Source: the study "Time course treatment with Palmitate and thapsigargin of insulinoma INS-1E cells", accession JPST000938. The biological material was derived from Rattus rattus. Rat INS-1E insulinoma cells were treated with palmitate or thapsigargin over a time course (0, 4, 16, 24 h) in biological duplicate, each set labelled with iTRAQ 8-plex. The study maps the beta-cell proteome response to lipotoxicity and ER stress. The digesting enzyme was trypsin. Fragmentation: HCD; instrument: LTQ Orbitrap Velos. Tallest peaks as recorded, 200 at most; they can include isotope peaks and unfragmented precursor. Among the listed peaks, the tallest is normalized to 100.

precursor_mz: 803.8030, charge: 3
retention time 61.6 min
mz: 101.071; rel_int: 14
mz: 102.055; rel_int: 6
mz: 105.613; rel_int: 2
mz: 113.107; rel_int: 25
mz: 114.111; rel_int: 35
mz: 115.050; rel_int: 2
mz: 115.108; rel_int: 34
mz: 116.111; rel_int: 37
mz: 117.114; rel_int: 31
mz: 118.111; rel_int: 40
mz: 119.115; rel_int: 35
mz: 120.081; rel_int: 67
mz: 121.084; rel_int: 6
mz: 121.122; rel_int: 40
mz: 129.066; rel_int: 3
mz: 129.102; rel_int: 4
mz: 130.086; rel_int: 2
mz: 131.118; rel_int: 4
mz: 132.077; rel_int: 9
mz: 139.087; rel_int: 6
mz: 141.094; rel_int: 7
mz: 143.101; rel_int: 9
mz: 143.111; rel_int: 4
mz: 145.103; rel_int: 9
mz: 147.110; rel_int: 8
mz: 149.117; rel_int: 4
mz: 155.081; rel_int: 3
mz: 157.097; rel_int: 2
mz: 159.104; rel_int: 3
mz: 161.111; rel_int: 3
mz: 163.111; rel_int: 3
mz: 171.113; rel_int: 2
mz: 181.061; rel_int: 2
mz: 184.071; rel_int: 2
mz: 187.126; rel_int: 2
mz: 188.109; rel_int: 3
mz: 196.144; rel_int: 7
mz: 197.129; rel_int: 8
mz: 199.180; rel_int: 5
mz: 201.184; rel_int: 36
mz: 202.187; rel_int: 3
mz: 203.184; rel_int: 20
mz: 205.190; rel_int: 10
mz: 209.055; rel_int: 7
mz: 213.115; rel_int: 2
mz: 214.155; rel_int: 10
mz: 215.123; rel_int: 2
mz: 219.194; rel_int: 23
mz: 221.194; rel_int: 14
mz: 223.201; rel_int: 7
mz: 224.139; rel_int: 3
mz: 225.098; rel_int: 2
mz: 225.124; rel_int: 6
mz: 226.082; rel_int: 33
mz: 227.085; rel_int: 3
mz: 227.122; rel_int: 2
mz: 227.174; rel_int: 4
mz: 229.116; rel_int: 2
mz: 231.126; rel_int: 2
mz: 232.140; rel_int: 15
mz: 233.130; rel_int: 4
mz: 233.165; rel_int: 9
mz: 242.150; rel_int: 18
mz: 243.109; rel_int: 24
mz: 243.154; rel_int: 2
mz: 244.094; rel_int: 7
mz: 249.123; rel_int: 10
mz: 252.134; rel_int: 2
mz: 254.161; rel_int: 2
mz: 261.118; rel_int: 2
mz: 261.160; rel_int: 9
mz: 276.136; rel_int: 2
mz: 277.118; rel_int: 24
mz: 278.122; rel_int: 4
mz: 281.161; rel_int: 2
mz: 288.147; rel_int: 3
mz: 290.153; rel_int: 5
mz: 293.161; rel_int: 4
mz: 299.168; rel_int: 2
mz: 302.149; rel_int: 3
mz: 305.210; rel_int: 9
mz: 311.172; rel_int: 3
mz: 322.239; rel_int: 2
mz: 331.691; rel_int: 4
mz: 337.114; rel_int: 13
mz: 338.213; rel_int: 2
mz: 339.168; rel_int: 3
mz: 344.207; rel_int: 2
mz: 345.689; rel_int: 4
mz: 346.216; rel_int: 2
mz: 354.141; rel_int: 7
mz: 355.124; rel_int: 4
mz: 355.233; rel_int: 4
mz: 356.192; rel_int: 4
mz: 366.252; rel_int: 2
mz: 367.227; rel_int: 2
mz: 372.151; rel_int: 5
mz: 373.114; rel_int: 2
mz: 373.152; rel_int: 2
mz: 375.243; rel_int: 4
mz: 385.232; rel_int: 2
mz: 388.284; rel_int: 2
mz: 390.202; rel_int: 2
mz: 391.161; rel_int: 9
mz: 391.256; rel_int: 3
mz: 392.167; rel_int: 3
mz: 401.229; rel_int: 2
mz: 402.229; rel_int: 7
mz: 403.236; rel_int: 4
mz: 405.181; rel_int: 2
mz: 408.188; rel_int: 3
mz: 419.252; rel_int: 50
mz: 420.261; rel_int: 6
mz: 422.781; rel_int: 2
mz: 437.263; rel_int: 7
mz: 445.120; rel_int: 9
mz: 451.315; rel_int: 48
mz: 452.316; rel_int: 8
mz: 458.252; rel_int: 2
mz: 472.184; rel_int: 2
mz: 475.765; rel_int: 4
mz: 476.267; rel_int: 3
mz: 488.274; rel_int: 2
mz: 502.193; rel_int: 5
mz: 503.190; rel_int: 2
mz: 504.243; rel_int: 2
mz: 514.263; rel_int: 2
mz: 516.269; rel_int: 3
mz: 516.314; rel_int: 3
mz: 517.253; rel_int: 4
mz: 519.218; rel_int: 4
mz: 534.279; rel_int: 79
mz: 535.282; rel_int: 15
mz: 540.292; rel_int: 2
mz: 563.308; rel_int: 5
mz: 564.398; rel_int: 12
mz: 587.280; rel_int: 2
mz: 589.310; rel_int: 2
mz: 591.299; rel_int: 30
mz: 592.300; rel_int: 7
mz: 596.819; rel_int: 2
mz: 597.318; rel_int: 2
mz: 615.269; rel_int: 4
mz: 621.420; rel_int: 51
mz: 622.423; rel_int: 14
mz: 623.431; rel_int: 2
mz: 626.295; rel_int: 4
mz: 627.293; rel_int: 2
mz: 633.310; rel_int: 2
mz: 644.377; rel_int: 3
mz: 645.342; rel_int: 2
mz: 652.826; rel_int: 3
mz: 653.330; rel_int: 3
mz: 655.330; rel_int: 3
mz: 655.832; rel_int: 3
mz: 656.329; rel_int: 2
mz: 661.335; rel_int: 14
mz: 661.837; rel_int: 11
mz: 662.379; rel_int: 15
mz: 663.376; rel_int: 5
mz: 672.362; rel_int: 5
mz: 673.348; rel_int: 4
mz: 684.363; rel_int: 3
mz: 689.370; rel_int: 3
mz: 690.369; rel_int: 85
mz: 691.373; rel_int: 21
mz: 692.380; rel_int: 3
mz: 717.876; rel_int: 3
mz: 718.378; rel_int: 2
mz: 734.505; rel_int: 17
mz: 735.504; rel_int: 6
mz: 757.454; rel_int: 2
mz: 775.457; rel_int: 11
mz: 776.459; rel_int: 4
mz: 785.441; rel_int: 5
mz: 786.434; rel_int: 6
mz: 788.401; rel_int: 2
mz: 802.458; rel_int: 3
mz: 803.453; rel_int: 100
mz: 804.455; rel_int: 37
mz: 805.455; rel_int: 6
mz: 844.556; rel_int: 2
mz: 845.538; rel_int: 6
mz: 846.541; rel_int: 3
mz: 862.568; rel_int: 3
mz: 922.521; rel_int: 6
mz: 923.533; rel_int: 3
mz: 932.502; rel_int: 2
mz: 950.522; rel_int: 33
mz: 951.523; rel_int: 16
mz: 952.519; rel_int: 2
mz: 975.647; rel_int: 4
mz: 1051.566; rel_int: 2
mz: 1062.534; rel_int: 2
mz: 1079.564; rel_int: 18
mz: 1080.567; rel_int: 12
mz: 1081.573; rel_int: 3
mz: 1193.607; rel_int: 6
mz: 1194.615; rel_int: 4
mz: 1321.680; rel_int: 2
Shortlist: {"[+304.2054]-NN[+0.9840]GVLFENQLLQIGLK[+304.2054]": "almost certain, 98%"}
Modified residues: an iTRAQ 8-plex tag on the N-terminus, deamidation on N2 and an iTRAQ 8-plex tag on K16
Molecular formula: C95[13C]14H181N27[15N]2O31
Precursor error: -0.7 ppm
Intensity explained: 62%
Protein match: AP-2 complex subunit alpha-2 (Ap2a2, P18484)
Protein positions: 712-727
Precursor neutral mass: 2408.387 Da
Order not fixed by the main ion series: L5-F6
What each peak is:
451.315 → y1
564.398 → y2
621.420 → y3
734.505 → y4
862.568 → y5
975.647 → y6
419.252 → b1
534.279 → b2
591.299 → b3
690.369 → b4
950.522 → b6
1079.564 → b7
1193.607 → b8
1321.680 → b9
845.538 → y5-NH3
516.269 → b2-H2O
517.253 → b2-NH3
672.362 → b4-H2O
673.348 → b4-NH3
785.441 → b5-H2O
786.434 → b5-NH3
932.502 → b6-H2O
1062.534 → b7-NH3
391.256 → a1
563.308 → a3
662.379 → a4
922.521 → a6
1051.566 → a7
129.102 → internal-GV-CO
157.097 → internal-GV
171.113 → internal-IG
199.180 → internal-LL-CO
214.155 → internal-QL-CO
226.082 → internal-EN-H2O
227.174 → internal-LL
233.165 → internal-LF-CO
242.150 → internal-QL
243.109 → internal-NQ
244.094 → internal-EN
249.123 → internal-FE-CO
261.160 → internal-LF
277.118 → internal-FE
299.168 → internal-QIG
354.141 → internal-ENQ-H2O
355.233 → internal-QLL
356.192 → internal-NQL
372.151 → internal-ENQ
373.152 → internal-FEN-H2O
390.202 → internal-LFE
391.161 → internal-FEN
504.243 → internal-LFEN
519.218 → internal-FENQ
101.071 → immonium Q
102.055 → immonium E
305.210 → cleaved tag
113.107 → reporter ion
114.111 → reporter ion
115.108 → reporter ion
116.111 → reporter ion
117.114 → reporter ion
118.111 → reporter ion
119.115 → reporter ion
121.122 → reporter ion
227.085 → internal-EN-H2O isotope
243.154 → internal-QL isotope
278.122 → internal-FE isotope
392.167 → internal-FEN isotope
420.261 → b1 isotope
452.316 → y1 isotope
535.282 → b2 isotope
592.300 → b3 isotope
622.423 → y3 isotope
623.431 → y3 2nd isotope
663.376 → a4 isotope
691.373 → b4 isotope
692.380 → b4 2nd isotope
735.504 → y4 isotope
846.541 → y5-NH3 isotope
923.533 → a6 isotope
951.523 → b6 isotope
952.519 → b6 2nd isotope
1080.567 → b7 isotope
1081.573 → b7 2nd isotope
1194.615 → b8 isotope